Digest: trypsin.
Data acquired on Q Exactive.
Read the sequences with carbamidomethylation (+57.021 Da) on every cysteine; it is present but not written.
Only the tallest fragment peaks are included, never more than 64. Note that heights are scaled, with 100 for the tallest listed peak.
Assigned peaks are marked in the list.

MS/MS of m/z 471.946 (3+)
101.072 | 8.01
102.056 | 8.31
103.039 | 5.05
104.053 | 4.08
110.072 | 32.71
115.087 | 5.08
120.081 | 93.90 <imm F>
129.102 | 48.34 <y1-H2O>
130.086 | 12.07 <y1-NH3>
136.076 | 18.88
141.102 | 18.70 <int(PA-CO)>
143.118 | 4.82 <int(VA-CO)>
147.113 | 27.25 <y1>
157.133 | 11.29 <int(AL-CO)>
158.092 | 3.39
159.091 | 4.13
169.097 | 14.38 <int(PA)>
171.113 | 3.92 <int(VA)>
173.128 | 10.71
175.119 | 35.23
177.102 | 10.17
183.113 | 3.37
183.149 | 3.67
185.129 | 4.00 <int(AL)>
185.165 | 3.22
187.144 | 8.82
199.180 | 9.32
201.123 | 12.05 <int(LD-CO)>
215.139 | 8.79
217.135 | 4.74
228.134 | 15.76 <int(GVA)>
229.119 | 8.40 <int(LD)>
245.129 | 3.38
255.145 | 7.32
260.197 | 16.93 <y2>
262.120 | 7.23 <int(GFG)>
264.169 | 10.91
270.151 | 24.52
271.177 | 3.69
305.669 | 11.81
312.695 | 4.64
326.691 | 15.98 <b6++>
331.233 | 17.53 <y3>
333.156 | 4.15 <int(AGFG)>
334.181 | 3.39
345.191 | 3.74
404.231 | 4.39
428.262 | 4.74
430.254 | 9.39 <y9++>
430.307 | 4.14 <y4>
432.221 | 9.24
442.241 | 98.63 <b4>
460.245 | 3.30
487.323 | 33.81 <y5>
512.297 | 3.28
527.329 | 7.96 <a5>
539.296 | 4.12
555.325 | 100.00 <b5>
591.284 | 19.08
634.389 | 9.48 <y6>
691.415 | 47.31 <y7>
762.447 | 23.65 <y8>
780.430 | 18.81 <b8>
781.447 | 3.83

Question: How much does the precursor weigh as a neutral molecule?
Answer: It is 1412.816 Da, since (m/z − 1.00728) × 3 gives that value.

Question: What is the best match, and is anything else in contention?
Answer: GRLDLPAGFGVALK - very strong

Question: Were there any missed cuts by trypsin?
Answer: Yes; the enzyme missed 1, after R2.

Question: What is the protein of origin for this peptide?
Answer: Uncharacterized protein (MXAN_3740, Q1D5Z9), residues 90 to 103.

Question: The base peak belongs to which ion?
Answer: What appears at m/z 555.325 is b5, namely the first 5 residues (GRLDL), charge 1+.